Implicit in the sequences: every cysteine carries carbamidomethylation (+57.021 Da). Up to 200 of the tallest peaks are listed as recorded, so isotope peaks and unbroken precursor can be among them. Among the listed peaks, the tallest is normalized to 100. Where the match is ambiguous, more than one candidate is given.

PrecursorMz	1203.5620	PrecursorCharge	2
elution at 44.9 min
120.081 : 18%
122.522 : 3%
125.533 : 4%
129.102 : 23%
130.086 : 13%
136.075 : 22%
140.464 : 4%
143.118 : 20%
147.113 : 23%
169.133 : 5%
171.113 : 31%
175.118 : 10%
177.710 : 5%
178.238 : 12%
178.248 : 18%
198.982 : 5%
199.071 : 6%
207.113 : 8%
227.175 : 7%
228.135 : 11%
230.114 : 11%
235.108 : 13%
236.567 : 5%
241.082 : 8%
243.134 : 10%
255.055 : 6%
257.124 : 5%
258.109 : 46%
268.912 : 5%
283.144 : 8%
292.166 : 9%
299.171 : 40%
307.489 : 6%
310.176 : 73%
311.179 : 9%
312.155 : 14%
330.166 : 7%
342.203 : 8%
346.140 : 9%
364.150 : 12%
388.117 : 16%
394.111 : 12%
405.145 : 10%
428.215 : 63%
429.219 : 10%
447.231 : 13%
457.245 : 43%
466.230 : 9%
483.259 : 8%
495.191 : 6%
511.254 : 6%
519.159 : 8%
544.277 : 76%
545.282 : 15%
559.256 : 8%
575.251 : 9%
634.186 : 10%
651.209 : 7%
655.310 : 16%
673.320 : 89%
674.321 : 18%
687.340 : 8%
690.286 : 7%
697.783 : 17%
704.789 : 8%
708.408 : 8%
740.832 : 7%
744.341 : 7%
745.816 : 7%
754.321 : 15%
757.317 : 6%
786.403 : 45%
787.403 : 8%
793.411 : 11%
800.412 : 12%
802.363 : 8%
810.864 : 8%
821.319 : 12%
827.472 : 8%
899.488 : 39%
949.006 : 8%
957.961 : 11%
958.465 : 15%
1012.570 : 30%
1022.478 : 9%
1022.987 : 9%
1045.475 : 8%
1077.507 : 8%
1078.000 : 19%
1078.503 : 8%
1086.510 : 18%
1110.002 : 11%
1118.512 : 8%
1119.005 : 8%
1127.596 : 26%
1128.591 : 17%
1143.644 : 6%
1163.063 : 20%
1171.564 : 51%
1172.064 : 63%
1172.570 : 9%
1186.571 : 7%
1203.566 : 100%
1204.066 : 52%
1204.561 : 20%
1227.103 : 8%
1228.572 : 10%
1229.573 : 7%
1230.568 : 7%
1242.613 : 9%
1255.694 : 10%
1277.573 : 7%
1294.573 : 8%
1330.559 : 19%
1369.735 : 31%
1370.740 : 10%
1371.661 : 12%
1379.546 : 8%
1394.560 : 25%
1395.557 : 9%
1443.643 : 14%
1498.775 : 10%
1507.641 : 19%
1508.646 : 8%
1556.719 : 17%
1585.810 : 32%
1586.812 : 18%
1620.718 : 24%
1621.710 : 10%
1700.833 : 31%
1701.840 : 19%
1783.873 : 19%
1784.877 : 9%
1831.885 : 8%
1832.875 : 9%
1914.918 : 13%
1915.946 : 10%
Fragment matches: 120.081 [imm. F] | 129.102 [y1-H2O] | 130.086 [y1-NH3] | 136.075 [imm. Y] | 143.118 [a2] | 147.113 [y1] | 171.113 [b2] | 207.113 [internal-SF-CO] | 227.175 [internal-LL] | 228.135 [internal-VQ] | 230.114 [internal-QE-CO] | 235.108 [internal-SF] | 243.134 [internal-IE] | 258.109 [internal-QE] | 292.166 [y2-H2O] | 299.171 [b3] | 310.176 [y2] | 311.179 [y2 isotope] | 312.155 [internal-IES-H2O] | 330.166 [internal-IES] | 342.203 [internal-DLL] | 346.140 [internal-ESF-H2O] | 364.150 [internal-ESF] | 394.111 [internal-M[Oxidation]MD] | 405.145 [internal-QEM[Oxidation]] | 428.215 [b4] | 429.219 [b4 isotope] | 457.245 [y3] | 511.254 [b5-CH4SO] | 544.277 [y4] | 545.282 [y4 isotope] | 575.251 [b5] | 655.310 [y5-H2O] | 673.320 [y5] | 674.321 [y5 isotope] | 697.783 [b12++] | 745.816 [b13-NH3++] | 754.321 [b13++] | 757.317 [b7-CH4SO] | 786.403 [y6] | 787.403 [y6 isotope] | 793.411 [y13++] | 810.864 [b14++] | 821.319 [b7] | 899.488 [y7] | 1012.570 [y8] | 1045.475 [y17-H2O++] | 1086.510 [y18-CH4SO++] | 1110.002 [y18-NH3++] | 1118.512 [y18++] | 1119.005 [y18++ isotope] | 1127.596 [y9] | 1128.591 [y9 isotope] | 1171.564 [p-CH4SO++] | 1172.064 [p-CH4SO++ isotope] | 1172.570 [p-CH4SO++ 2nd isotope] | 1203.566 [p++] | 1204.066 [p++ isotope] | 1204.561 [p++ 2nd isotope] | 1255.694 [y10] | 1330.559 [b12-CH4SO] | 1369.735 [y11] | 1370.740 [y11 isotope] | 1394.560 [b12] | 1395.557 [b12 isotope] | 1443.643 [b13-CH4SO] | 1498.775 [y12] | 1507.641 [b13] | 1508.646 [b13 isotope] | 1556.719 [b14-CH4SO] | 1585.810 [y13] | 1586.812 [y13 isotope] | 1620.718 [b14] | 1621.710 [b14 isotope] | 1700.833 [y14] | 1701.840 [y14 isotope] | 1831.885 [y15] | 1832.875 [y15 isotope] | 1914.918 [y16-CH4SO]
Candidate peptides:
* AVQEM[Oxidation]MDSENKDLLIESFYK: 0.85
* AVQEMM[Oxidation]DSENKDLLIESFYK: 0.15
Same sequence; the site is what is uncertain.
Matched intensity: 77%
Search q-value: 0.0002
Residues whose order the peaks leave open: A1-V2

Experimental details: The biological source of the sample is Prevotella intermedia ATCC 25611 = DSM 20706. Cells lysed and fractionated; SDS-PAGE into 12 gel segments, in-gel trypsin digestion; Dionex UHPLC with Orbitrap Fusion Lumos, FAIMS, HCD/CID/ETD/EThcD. Digestion: trypsin. The measurements used Orbitrap Fusion Lumos as the mass spectrometer and HCD for fragmentation.